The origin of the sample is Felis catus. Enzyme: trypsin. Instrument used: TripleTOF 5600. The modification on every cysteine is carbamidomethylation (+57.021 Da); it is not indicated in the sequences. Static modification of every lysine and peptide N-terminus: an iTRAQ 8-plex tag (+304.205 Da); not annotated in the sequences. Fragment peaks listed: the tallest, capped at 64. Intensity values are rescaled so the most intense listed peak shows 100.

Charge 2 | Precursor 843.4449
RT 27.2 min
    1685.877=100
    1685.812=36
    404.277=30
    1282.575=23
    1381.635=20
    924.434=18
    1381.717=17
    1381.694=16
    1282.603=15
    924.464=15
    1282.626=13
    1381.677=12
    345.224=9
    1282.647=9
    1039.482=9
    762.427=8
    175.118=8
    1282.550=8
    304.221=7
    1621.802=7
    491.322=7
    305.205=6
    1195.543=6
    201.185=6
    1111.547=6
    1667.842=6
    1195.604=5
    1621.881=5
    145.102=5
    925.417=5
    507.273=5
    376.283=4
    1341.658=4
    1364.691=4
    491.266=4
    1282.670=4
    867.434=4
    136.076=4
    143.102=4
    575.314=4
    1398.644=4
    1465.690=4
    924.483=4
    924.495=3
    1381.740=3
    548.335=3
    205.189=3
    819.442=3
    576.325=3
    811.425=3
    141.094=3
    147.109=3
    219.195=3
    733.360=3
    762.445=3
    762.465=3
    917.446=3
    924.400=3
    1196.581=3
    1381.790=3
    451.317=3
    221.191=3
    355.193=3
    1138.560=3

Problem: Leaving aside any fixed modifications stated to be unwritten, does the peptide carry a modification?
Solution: Negative.

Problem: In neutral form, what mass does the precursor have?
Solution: That works out to 1684.875 Da: (m/z − 1.00728) × 2.

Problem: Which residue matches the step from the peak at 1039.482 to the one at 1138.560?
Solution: Gap of 99.078 observed, consistent with residue mass 99.068 for valine (V).

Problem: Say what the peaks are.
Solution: 404.277 b1; 924.434 y8; 1282.603 y12; 345.224 y3; 1039.482 y9; 762.427 b5; 175.118 y1; 491.322 b2; 1195.543 y11; 1111.547 b8; 376.283 a1; 1341.658 b10; 867.434 y7; 136.076 Y immonium; 575.314 y5; 1398.644 b11; 548.335 b3; 819.442 b6; 1138.560 y10

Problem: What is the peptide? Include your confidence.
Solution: VSGVDGYETEGIR
Reliability: 0.99

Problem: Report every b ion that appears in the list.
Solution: b1, b2, b3, b5, b6, b8, b10 and b11.

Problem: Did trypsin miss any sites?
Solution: Missed cleavages: none.